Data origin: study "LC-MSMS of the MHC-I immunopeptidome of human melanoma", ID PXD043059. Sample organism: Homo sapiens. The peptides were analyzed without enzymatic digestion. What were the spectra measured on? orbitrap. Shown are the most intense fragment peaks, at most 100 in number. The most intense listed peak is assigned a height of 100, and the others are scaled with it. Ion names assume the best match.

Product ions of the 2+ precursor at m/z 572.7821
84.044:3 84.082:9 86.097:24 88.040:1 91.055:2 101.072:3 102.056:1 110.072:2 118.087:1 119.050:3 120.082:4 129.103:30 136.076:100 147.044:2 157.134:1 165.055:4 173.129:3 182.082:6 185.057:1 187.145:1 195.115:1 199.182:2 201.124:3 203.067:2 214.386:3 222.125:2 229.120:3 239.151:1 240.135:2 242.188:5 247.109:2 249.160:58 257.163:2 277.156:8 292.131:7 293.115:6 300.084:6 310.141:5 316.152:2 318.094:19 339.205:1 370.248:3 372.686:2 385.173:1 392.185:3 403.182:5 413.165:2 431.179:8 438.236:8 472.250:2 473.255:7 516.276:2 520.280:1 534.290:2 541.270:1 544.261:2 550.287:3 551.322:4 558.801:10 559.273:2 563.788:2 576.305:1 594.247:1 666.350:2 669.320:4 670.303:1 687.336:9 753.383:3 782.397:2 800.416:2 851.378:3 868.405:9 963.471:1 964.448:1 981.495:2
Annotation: Imm-Q-NH3 at 84.044 | Imm-K-NH3 at 84.082 | Imm-L/I at 86.097 | Imm-D at 88.040 | Imm-Q at 101.072 | Imm-Y at 136.076 | y1 at 182.082 | DS-H2O internal at 185.057 | LD-CO internal at 201.124 | DS internal at 203.067 | LD internal at 229.120 | LK internal at 242.188 | a2 at 249.160 | KQ internal at 257.163 | b2 at 277.156 | y2-H2O at 292.131 | y2-NH3 at 293.115 | DSD-H2O internal at 300.084 | y2 at 310.141 | LDS internal at 316.152 | DSD internal at 318.094 | LKQ internal at 370.248 | b3 at 392.185 | LDSD internal at 431.179 | y3 at 438.236 | y4-NH3 at 534.290 | y4 at 551.322 | b5 at 594.247 | y5 at 666.350 | y6 at 753.383 | y7-NH3 at 851.378 | y7 at 868.405 | b8 at 963.471 | y8 at 981.495
Peptide matches:
* YLDSDLKQY [0.99]
Theoretical neutral mass: 1143.5448 Da
Mass error: +4.2 ppm
Share of listed intensity explained: 71%
Bond coverage: 8 of 8
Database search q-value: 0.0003
Taxon: Homo sapiens
Measured neutral mass: 1143.550 Da